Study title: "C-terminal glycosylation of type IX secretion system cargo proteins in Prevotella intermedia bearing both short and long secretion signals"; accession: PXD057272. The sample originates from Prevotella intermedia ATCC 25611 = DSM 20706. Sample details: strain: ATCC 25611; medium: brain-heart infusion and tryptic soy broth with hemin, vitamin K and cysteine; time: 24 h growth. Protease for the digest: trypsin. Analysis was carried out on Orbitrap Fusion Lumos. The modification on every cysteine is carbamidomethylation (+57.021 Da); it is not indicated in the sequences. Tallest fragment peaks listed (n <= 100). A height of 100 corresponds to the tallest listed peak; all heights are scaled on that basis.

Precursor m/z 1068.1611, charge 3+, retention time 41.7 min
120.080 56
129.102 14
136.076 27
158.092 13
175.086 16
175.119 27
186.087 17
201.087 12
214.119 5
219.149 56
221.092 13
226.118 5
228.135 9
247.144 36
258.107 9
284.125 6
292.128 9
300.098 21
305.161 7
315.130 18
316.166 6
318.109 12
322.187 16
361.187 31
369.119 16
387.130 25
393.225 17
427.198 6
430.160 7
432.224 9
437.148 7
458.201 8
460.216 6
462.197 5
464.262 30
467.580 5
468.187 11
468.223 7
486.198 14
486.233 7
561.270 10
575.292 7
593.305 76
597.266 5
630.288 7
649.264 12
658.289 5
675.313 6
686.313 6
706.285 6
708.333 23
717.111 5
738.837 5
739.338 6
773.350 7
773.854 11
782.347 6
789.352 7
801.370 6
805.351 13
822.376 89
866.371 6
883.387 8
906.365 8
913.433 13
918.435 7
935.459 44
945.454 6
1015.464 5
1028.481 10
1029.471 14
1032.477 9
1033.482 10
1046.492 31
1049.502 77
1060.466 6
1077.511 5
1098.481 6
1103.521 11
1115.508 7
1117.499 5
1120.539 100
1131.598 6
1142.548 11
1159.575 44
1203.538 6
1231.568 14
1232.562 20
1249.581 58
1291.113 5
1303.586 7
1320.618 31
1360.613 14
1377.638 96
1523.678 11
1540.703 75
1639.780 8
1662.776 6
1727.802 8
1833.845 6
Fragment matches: 175.119 y_1+ | 322.187 y_2+ | 393.225 y_3+ | 464.262 y_4+ | 593.305 y_5+ | 708.333 y_6+ | 822.376 y_7+ | 935.459 y_8+ | 1049.502 y_9+ | 1120.539 y_10+ | 1249.581 y_11+ | 1320.618 y_12+ | 1377.638 y_13+ | 1540.703 y_14+ | 1639.780 y_15+ | 247.144 b_2+ | 361.187 b_3+ | 432.224 b_4+ | 561.270 b_5+ | 675.313 b_6+ | 789.352 b_7+ | 1046.492 b_9+ | 1159.575 b_10+ | 738.837 b_12++ | 1662.776 b_14+ | 158.092 y_1-NH3+ | 305.161 y_2-NH3+ | 575.292 y_5-H2O+ | 805.351 y_7-NH3+ | 918.435 y_8-NH3+ | 1032.477 y_9-NH3+ | 1103.521 y_10-NH3+ | 1231.568 y_11-H2O+ | 1232.562 y_11-NH3+ | 1303.586 y_12-NH3+ | 1360.613 y_13-NH3+ | 1523.678 y_14-NH3+ | 658.289 b_6-NH3+ | 1028.481 b_9-H2O+ | 1029.471 b_9-NH3+ | 1142.548 b_10-NH3+ | 773.350 b_13-H2O++ | 219.149 a_2+ | 186.087 int NA | 201.087 int AE | 214.119 int VN | 221.092 int YG | 228.135 int NI | 258.107 int GAE | 292.128 int YGA | 315.130 int NAE | 316.166 int LW[+15.9949] | 318.109 int W[+15.9949]D | 430.160 int NDEA | 486.233 int ENNK | 120.080 imm F | 136.076 imm Y | 739.338 b_12++ 13C | 773.854 b_13-H2O++ 13C | 1033.482 y_9-NH3+ 13C
Putative peptide: FVNAENNKELW[+15.9949]DSVYGAEANINDEAAFR
P(correct): 0.75
Measured neutral mass: 3201.461 Da